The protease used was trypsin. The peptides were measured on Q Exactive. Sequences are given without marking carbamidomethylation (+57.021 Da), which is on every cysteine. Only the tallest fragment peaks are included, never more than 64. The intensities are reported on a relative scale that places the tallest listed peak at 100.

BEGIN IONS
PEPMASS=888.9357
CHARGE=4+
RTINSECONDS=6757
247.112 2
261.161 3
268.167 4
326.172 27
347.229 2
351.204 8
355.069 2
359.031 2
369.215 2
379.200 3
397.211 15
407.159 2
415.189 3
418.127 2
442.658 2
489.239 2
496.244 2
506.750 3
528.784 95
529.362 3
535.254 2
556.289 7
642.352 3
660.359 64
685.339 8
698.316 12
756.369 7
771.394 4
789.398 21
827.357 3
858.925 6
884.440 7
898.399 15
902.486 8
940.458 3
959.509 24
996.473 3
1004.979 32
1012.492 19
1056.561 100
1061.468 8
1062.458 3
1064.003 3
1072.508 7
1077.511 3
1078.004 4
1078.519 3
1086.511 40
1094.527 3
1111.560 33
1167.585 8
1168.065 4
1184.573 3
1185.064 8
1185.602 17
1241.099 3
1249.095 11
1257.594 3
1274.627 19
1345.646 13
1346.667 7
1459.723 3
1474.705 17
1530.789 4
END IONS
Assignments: b2 = 261.161, int PGL = 268.167, int PVE = 326.172, y3 = 347.229, int EPGL = 397.211, int NYE = 407.159, int EYPV = 489.239, b9^2+ = 506.750, y10^2+ = 528.784, int EKNY = 535.254, b5 = 556.289, y6-18 = 642.352, y6 = 660.359, b6 = 685.339, b7 = 756.369, y7-18 = 771.394, y7 = 789.398, b15^2+ = 858.925, y8 = 902.486, b16^2+ = 940.458, y9 = 959.509, b17-17^2+ = 996.473, b17^2+ = 1004.979, b9 = 1012.492, y10 = 1056.561, b18-18^2+ = 1077.511, b18-17^2+ = 1078.004, b18^2+ = 1086.511, b10-17 = 1094.527, b10 = 1111.560, y11-18 = 1167.585, b20^2+ = 1184.573, b20^2+ iso1 = 1185.064, y11 = 1185.602, b21^2+ = 1249.095, b11-17 = 1257.594, b11 = 1274.627, b13 = 1474.705
Sequences that fit:
  FLASHEAQQVYAEKNYEYPVEPGLEPSETVK (confidence 99%)
Monoisotopic mass: 3551.7096 Da; Share of listed intensity explained: 83%; Bonds covered: 19 of 30